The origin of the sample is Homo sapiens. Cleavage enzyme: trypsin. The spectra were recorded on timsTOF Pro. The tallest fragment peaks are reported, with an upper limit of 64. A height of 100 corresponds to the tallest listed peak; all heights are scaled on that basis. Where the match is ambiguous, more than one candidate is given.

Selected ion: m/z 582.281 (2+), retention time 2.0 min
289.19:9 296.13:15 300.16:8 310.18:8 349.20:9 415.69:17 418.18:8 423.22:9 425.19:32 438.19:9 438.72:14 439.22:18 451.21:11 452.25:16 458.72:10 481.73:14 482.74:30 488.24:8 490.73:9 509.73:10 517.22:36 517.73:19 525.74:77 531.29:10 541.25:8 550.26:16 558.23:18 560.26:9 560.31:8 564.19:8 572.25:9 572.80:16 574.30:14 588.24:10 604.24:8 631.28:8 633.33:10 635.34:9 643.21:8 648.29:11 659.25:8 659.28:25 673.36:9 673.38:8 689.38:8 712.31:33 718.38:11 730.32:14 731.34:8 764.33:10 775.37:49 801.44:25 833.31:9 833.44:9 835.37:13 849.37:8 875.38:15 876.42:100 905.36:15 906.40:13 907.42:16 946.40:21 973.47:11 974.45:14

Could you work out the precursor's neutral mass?
The expression (m/z − 1.00728) × 2 evaluates to 1162.547 Da.

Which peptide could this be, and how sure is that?
* LC[Propionamide]TGHEYAAK | 99%

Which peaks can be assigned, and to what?
y(3) at 289.19, y(4) at 452.25, y(7) at 775.37, y(8) at 876.42, y(9)^2+ at 525.74, b(6) at 712.31, b(7) at 875.38, b(7)^2+ at 438.19, b(8) at 946.40, y(9)-NH3^2+ at 517.22, int. TGH at 296.13

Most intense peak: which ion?
m/z 876.42 is assigned as y(8), that is, the last 8 residues (TGHEYAAK), charge 1+.